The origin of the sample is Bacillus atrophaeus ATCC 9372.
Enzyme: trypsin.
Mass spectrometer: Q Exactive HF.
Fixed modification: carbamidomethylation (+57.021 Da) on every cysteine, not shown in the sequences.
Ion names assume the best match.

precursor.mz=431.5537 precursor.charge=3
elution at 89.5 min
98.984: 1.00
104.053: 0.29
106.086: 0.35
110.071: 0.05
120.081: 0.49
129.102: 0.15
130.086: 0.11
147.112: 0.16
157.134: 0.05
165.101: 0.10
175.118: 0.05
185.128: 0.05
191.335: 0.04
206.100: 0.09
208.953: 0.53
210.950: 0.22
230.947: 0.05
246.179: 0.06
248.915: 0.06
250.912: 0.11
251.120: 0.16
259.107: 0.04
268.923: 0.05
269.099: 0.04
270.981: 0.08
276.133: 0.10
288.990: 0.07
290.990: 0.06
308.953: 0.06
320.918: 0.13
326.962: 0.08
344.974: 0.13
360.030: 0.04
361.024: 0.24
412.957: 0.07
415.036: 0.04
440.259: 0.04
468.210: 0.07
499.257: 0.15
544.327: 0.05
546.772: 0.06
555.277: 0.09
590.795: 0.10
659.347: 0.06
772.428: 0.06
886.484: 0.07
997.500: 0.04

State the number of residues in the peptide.
The peptide has 10 residues.

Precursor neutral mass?
The expression (m/z − 1.00728) × 3 evaluates to 1291.639 Da.

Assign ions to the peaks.
y1 +K at 147.112 | y4 +HFL at 544.327 | y5 +D at 659.347 | y6 +L at 772.428 | y7 +N at 886.484 | y1-18 at 129.102 | y1-17 at 130.086 | y8-17 at 997.500 | y8-17^2 at 499.257 | a2 at 251.120 | imm(M) at 104.053 | imm(H) at 110.071 | imm(F) at 120.081

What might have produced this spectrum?
MFQNLDHFLK
Conf.: 0.99
Close rivals: none

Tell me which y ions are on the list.
y1, y4, y5, y6 and y7.